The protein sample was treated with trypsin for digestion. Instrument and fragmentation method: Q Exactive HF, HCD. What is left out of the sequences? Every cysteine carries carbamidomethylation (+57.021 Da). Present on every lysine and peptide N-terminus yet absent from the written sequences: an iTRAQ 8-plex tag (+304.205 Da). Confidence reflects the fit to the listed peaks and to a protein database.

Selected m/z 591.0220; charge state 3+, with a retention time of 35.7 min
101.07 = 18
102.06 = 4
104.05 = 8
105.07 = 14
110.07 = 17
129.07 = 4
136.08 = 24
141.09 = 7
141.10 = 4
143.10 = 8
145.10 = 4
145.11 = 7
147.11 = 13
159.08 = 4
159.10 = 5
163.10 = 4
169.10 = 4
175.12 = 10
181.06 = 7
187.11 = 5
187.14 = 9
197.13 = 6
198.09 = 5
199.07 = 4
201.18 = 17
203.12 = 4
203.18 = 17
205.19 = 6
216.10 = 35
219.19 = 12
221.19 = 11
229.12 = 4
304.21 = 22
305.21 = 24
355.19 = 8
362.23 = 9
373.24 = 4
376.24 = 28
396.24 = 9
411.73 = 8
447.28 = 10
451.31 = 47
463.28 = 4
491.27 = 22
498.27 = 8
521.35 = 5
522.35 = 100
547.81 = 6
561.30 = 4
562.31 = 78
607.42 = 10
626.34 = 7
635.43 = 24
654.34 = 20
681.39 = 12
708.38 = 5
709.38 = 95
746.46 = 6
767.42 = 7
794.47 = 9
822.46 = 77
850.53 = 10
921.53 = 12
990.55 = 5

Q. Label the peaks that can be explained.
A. 451.31: y1 +K, 522.35: y2 +A, 635.43: y3 +I, 850.53: y5 +SQ, 376.24: b1 +A, 447.28: b2 +A, 562.31: b3 +D, 709.38: b4 +F, 822.46: b5 +L, 921.53: b6 +V, 746.46: y4-NH3, 990.55: b7-H2O, 681.39: a4, 794.47: a5, 169.10: int. VS-H2O, 187.11: int. VS, 198.09: int. SQ-H2O, 216.10: int. SQ, 101.07: imm. Q, 305.21: tag ion

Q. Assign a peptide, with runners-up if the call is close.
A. AADFLVSQIAK
Confidence: 99%

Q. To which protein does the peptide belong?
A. Chaperonin GroEL (groEL1, B0JUI2), residues 122 to 132.

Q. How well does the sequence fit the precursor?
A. Compared with the calculated m/z (591.0240), the error amounts to -3.3 ppm.

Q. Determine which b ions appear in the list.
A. b1, b2, b3, b4, b5 and b6.